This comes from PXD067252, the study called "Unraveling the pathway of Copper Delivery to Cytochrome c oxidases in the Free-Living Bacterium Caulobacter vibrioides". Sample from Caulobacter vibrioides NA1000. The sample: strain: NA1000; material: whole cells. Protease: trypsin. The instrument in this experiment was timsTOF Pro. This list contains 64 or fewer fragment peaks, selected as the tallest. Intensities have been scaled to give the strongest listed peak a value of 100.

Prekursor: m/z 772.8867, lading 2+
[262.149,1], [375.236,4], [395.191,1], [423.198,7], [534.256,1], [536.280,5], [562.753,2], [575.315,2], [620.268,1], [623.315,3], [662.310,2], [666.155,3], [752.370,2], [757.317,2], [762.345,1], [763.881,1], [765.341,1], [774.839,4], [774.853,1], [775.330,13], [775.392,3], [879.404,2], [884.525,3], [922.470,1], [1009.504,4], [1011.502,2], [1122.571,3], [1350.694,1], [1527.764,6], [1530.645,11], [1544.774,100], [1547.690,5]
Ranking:
- HGDIISFLQETER (99%)
Elemental formula: C67H105N19O23; Precursor error: -2.7 ppm; Explained intensity: 67%; Cleavages seen: 7 of 12; Order not fixed by the main ion series: H1-G2, D3-I4, E10-R13
Annotated peaks: 534.26 y4+, 662.31 y5+, 775.39 y6+, 922.47 y7+, 1009.50 y8+, 1122.57 y9+, 1350.69 y11+, 423.20 b4+, 536.28 b5+, 623.32 b6+, 752.37 b7-H2O+, 763.88 prec-H2O++, 1544.77 prec+